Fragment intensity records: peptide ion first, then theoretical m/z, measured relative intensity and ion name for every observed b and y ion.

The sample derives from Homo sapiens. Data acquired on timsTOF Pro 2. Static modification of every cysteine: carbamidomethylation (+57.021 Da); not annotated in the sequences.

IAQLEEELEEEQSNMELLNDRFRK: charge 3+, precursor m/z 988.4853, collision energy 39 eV
313.187 = 49.5 "b3"
418.230 = 25.3 "y6++"
426.271 = 52.6 "b4"
531.314 = 42.1 "y8++"
555.314 = 23.2 "b5"
595.836 = 23.2 "y9++"
661.356 = 10.5 "y10++"
684.356 = 22.1 "b6"
761.893 = 62.1 "y12++"
813.399 = 10.5 "b7"
825.923 = 42.1 "y13++"
890.444 = 28.4 "y14++"
926.483 = 12.6 "b8"
954.965 = 31.6 "y15++"
1019.487 = 76.9 "y16++"
1055.526 = 26.3 "b9"
1076.029 = 10.5 "y17++"
1140.550 = 12.6 "y18++"
1184.568 = 23.2 "b10"
1205.071 = 23.2 "y19++"
1269.593 = 46.3 "y20++"
1326.135 = 100.0 "y21++"
1390.164 = 62.1 "y22++"

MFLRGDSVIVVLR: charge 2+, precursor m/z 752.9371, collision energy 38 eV
279.116 = 53.1 "b2"
387.271 = 100.0 "y3"
392.200 = 48.1 "b3"
486.340 = 22.2 "y4"
548.301 = 66.7 "b4"
599.424 = 12.3 "y5"
605.323 = 76.6 "b5"
698.492 = 30.9 "y6"
720.350 = 28.4 "b6"
785.524 = 44.4 "y7"
906.450 = 45.7 "b8"
957.573 = 38.3 "y9"
1019.534 = 29.6 "b9"
1118.603 = 12.3 "b10"
1217.671 = 49.4 "b11"
1330.755 = 46.9 "b12"

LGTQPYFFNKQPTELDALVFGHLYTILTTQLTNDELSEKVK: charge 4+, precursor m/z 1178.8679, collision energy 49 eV
374.276 = 13.9 "y3"
400.219 = 13.9 "b4"
662.838 = 75.9 "b11++"
702.372 = 15.2 "y12++"
947.504 = 13.9 "y8"
954.472 = 13.9 "b8"
1068.515 = 72.2 "b9"
1082.060 = 40.5 "b19++"
1162.595 = 12.7 "y10"
1173.631 = 15.2 "y20++"
1196.610 = 100.0 "b10"
1202.142 = 67.1 "y21++"
1275.676 = 12.7 "y22++"
1275.679 = 12.7 "y11"
1325.210 = 29.1 "y23++"
1403.738 = 54.4 "y12"
1497.774 = 15.2 "b26++"
1531.326 = 12.7 "y27++"
1554.316 = 49.4 "b27++"
1604.839 = 13.9 "b28++"

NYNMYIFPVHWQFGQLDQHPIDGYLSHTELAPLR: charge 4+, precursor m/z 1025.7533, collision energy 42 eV
278.114 = 58.0 "b2"
392.156 = 100.0 "b3"
456.293 = 36.4 "y4"
468.767 = 28.4 "y8++"
512.283 = 75.0 "y9++"
523.197 = 55.7 "b4"
569.377 = 47.7 "y5"
650.356 = 27.3 "y11++"
686.260 = 31.8 "b5"
698.420 = 12.5 "y6"
799.467 = 47.7 "y7"
841.449 = 33.0 "y15++"
899.414 = 25.0 "b14++"
936.526 = 35.2 "y8"
963.443 = 48.9 "b15++"
974.008 = 27.3 "y17++"
1180.603 = 61.4 "y21++"
1210.057 = 25.0 "b19++"
1372.639 = 62.5 "b22++"
1411.206 = 11.4 "y24++"
1471.754 = 47.7 "y13"
1577.797 = 27.3 "y27++"
1651.331 = 12.5 "y28++"
1681.891 = 17.0 "y15"

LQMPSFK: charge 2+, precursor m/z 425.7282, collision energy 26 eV
294.181 = 100.0 "y2"
381.213 = 30.1 "y3"
478.266 = 93.2 "y4"
609.307 = 76.7 "y5"
737.365 = 64.4 "y6"

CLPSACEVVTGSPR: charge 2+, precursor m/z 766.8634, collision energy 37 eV
272.172 = 33.3 "y2"
274.122 = 48.0 "b2"
359.204 = 8.9 "y3"
371.175 = 8.9 "b3"
416.225 = 35.8 "y4"
458.207 = 12.2 "b4"
517.273 = 100.0 "y5"
529.244 = 57.7 "b5"
616.341 = 31.7 "y6"
689.275 = 21.1 "b6"
715.410 = 23.6 "y7"
844.452 = 52.1 "y8"
917.386 = 30.9 "b8"
1004.483 = 20.3 "y9"
1075.520 = 21.1 "y10"
1162.552 = 30.9 "y11"
1259.605 = 43.9 "y12"
1261.555 = 23.6 "b12"

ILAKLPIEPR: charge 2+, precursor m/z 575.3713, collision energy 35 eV
227.175 = 44.6 "b2"
272.172 = 8.5 "y2"
298.213 = 19.2 "b3"
426.307 = 7.7 "b4"
514.298 = 11.5 "y4"
539.392 = 70.8 "b5"
611.351 = 100.0 "y5"
724.435 = 41.5 "y6"
852.530 = 36.9 "y7"
923.567 = 16.1 "y8"

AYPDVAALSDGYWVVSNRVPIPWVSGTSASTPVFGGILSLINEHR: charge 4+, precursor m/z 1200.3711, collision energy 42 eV
447.187 = 30.4 "b4"
546.256 = 17.4 "b5"
555.263 = 18.8 "y4"
617.293 = 63.8 "b6"
668.347 = 14.5 "y5"
688.330 = 30.4 "b7"
801.414 = 43.5 "b8"
888.446 = 82.6 "b9"
981.548 = 34.8 "y8"
1003.473 = 36.2 "b10"
1032.513 = 100.0 "b19++"
1072.061 = 34.8 "y21++"
1208.675 = 18.8 "y11"
1223.558 = 15.9 "b12"
1263.161 = 15.9 "y24++"
1355.743 = 15.9 "y12"
1368.229 = 42.0 "y26++"
1409.637 = 30.4 "b13"
1596.352 = 34.8 "y30++"
1607.774 = 31.9 "b15"

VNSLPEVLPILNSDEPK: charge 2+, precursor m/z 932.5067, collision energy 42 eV
214.119 = 26.6 "b2"
301.151 = 96.8 "b3"
414.235 = 56.4 "b4"
488.235 = 22.3 "y4"
575.267 = 60.6 "y5"
640.330 = 29.8 "b6"
689.310 = 26.6 "y6"
739.398 = 27.7 "b7"
802.394 = 10.6 "y7"
852.483 = 46.8 "b8"
1012.531 = 100.0 "y9"
1062.619 = 10.6 "b10"
1125.615 = 67.0 "y10"
1175.703 = 10.6 "b11"
1224.683 = 14.9 "y11"
1353.726 = 79.8 "y12"
1450.779 = 68.1 "y13"
1620.848 = 10.6 "b15"
1650.895 = 30.9 "y15"

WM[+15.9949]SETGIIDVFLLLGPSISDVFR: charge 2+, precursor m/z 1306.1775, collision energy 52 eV
334.122 = 90.5 "b2"
821.350 = 26.2 "b7"
977.505 = 88.1 "y9"
1090.589 = 26.2 "y10"
1203.673 = 28.6 "y11"
1316.757 = 57.1 "y12"
1463.826 = 47.6 "y13"
1521.766 = 100.0 "b13"

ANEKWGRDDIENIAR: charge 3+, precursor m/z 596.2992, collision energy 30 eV
246.156 = 30.6 "y2"
315.130 = 38.7 "b3"
359.240 = 62.9 "y3"
473.283 = 52.4 "y4"
479.230 = 23.4 "b8++"
536.744 = 41.1 "b9++"
579.797 = 61.3 "y10++"
602.326 = 20.2 "y5"
629.304 = 40.3 "b5"
672.836 = 100.0 "y11++"
714.829 = 8.9 "b12++"
715.410 = 10.5 "y6"
736.884 = 31.4 "y12++"
801.405 = 42.7 "y13++"
830.437 = 21.0 "y7"
858.427 = 33.9 "y14++"
945.464 = 16.9 "y8"